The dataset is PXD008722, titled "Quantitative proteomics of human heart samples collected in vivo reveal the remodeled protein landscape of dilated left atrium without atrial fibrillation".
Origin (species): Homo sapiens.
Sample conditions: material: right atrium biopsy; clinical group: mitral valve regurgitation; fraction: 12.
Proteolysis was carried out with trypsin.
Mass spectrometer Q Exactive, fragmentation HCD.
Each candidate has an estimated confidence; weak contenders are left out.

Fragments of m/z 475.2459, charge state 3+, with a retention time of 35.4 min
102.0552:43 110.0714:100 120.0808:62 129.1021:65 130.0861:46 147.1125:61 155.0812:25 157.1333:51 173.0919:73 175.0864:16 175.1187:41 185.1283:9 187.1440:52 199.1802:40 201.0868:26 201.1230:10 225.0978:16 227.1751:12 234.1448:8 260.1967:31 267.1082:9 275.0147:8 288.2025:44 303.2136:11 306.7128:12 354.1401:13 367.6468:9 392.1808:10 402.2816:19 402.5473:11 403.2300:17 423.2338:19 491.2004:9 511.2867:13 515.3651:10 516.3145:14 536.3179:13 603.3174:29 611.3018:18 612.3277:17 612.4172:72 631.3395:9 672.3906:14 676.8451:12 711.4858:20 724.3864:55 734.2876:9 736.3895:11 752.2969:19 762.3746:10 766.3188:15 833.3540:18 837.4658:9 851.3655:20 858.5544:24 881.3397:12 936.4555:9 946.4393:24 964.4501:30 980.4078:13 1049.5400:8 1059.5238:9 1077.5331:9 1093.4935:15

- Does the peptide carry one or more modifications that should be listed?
  Yep: oxidation on W3.

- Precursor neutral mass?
  1422.716 Da, the result of (m/z minus 1.00728) times 3.

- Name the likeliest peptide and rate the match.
  AEW(ox)YRDDVLLK (confidence 0.90)

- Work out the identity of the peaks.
  imm. E 102.06, y1-H2O 129.10, y1-NH3 130.09, y1 147.11, a2 173.09, y3^2 187.14, b2 201.09, y2 260.20, y8^2 511.29, y9-H2O^2 603.32, y9^2 612.33, y10^2 676.85

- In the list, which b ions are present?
  b2.

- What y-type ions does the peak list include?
  y1, y2, y3, y8, y9 and y10.

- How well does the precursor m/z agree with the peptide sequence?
  Calc. m/z 475.2454, error +1.1 ppm.

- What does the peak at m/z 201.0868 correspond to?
  That's b2 at m/z 201.0868, in other words the first 2 residues (AE), charge 1+.